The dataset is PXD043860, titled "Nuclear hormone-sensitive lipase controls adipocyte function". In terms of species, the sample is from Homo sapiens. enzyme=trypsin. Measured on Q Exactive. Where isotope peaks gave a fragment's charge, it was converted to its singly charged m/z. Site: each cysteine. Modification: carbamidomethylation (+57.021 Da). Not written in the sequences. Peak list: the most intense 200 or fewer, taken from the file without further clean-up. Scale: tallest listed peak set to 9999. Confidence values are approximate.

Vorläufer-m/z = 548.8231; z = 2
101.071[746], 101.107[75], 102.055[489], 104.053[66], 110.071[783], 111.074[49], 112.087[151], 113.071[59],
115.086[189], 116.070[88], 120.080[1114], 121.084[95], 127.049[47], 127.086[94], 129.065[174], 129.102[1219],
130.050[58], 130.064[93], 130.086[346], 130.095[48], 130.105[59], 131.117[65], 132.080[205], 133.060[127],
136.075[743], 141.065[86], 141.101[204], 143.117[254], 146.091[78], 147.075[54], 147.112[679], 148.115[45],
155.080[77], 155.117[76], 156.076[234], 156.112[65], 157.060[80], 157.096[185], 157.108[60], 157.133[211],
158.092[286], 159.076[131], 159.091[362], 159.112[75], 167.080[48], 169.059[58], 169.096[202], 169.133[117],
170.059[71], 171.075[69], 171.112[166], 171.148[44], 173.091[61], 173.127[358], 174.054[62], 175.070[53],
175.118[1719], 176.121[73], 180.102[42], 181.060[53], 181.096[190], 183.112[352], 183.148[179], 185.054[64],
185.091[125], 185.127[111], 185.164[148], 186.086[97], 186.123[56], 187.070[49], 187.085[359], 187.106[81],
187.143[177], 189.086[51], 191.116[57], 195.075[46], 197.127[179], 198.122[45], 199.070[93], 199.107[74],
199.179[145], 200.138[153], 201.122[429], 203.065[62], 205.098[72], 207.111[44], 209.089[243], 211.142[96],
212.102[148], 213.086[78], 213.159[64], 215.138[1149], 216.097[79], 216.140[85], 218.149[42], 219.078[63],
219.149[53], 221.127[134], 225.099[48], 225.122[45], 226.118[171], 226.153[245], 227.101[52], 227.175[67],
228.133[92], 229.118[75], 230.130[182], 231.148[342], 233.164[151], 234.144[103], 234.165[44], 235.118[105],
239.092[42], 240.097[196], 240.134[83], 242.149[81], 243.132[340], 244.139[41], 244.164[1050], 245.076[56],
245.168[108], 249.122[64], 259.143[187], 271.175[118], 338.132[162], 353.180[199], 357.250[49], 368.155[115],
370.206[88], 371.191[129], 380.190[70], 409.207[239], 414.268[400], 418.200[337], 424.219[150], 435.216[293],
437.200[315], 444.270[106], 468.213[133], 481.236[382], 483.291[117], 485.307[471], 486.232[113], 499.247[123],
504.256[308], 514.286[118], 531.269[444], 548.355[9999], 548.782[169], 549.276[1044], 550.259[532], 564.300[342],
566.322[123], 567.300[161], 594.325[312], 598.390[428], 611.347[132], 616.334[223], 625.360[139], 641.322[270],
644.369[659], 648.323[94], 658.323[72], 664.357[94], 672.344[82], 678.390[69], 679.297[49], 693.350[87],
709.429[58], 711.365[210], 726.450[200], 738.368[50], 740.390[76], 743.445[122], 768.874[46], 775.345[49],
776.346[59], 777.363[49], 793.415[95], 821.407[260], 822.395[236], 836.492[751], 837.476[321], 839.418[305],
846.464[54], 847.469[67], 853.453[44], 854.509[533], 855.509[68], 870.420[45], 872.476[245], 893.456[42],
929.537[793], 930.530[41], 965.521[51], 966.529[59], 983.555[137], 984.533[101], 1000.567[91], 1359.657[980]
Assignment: LEQQLAGIPK 99%
Elemental formula: C49H85N13O15
Precursor mass error: +2.6 ppm
Explained intensity: 22%
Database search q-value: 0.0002
Precursor neutral mass: 1095.632 Da
Residues whose order the peaks leave open: none
Explained peaks:
- imm. Q, 101.071
- imm. K, 101.107
- imm. E, 102.055
- y1-H2O, 129.102
- y1-NH3, 130.086
- y1, 147.112
- y1 13C, 148.115
- a2, 215.138
- a2 13C, 216.140
- b2-H2O, 225.122
- y2-H2O, 226.153
- int. LAG, 242.149
- b2, 243.132
- y2, 244.164
- y2 13C, 245.168
- b3-H2O, 353.180
- y3, 357.250
- int. QQL, 370.206
- b3, 371.191
- y4, 414.268
- b4-H2O, 481.236
- y5, 485.307
- b4, 499.247
- b5-H2O, 594.325
- y6, 598.390
- y7-NH3, 709.429
- y7, 726.450
- b7, 740.390
- y8-NH3, 837.476
- y8, 854.509
- y8 13C, 855.509
- y9-NH3, 966.529
- y9, 983.555